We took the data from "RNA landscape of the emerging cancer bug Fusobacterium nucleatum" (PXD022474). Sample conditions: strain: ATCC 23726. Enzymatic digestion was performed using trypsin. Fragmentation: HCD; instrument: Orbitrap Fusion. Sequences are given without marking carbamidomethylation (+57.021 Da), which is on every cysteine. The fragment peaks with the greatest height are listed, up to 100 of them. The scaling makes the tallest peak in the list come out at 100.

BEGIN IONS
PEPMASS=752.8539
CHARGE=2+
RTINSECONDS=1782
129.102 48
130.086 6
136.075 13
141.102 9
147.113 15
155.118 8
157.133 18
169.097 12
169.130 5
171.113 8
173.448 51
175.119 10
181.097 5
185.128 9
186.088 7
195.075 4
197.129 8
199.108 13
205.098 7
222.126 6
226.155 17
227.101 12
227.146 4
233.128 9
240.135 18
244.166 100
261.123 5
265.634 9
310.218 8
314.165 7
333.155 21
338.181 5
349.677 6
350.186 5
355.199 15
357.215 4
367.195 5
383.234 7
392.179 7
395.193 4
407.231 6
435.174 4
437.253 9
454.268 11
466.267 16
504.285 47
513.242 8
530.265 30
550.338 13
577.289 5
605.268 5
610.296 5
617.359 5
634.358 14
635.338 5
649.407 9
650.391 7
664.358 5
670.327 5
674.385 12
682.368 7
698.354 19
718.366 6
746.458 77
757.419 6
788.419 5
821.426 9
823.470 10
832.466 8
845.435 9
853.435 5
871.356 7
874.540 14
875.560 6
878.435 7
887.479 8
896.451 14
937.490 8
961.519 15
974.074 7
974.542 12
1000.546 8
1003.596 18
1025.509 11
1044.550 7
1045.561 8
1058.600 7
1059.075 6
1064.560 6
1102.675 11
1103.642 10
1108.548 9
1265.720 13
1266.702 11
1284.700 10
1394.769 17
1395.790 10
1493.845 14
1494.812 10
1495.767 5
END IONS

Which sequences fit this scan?
FGQM(+15.99)GFM(+15.99)GLPYPK (confidence 0.99)

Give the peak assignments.
244.166 -> y2; 129.102 -> y1-H2O; 504.285 -> y4; 333.155 -> b3; 226.155 -> y2-H2O; 147.113 -> y1; 961.519 -> y9-CH4SO; 136.075 -> imm(Y); 674.385 -> y6; 1025.509 -> y9; 821.426 -> y7; 1108.548 -> y10-CH4SO; 205.098 -> b2; 407.231 -> y3; 757.419 -> y7-CH4SO; 130.086 -> y1-NH3; 617.359 -> y5

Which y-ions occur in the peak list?
y1, y2, y3, y4, y5, y6, y7 and y9.

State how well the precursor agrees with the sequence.
The calculated m/z equals 752.8518; accordingly, the error equals +2.8 ppm.

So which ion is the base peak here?
The peak at m/z 244.166 belongs to y2, i.e. the last 2 residues (PK), charge 1+.